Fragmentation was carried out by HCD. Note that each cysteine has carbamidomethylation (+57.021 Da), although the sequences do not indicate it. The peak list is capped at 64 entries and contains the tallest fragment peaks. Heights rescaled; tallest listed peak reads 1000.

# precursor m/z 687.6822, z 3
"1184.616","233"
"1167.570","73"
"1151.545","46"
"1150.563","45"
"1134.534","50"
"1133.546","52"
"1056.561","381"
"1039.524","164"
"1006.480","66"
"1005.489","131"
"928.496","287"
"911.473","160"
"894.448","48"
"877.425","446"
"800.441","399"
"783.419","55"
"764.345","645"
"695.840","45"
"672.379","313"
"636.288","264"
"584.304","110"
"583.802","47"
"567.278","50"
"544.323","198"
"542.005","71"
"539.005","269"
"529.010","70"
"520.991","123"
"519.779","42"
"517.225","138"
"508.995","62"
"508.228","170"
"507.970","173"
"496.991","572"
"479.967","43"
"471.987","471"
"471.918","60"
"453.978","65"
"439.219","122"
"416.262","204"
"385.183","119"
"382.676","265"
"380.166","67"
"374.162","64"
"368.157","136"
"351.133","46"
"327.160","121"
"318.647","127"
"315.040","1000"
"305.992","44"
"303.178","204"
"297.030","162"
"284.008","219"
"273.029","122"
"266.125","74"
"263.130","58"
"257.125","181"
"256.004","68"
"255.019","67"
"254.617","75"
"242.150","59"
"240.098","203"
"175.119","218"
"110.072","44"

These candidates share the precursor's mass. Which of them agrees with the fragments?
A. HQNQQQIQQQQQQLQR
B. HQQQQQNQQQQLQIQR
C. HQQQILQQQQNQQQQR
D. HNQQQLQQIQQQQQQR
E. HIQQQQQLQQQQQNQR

Choice A (HQNQQQIQQQQQQLQR).

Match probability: 99%
What each peak is:
imm. H 110.07
y1 175.12
QI internal 242.15
b4^2+ 254.62
QQ internal 257.13
b2 266.13
y2 303.18
b5^2+ 318.65
b6-NH3^2+ 374.16
b3 380.17
b6^2+ 382.68
QQQ internal 385.18
y3 416.26
b7^2+ 439.22
b4 508.23
y4 544.32
b9^2+ 567.28
y9-NH3^2+ 584.30
b5 636.29
y5 672.38
b6 764.35
y6-NH3 783.42
y6 800.44
b7 877.43
y7-NH3 911.47
y7 928.50
b8 1005.49
y8-NH3 1039.52
y8 1056.56
b9 1133.55
y9 1184.62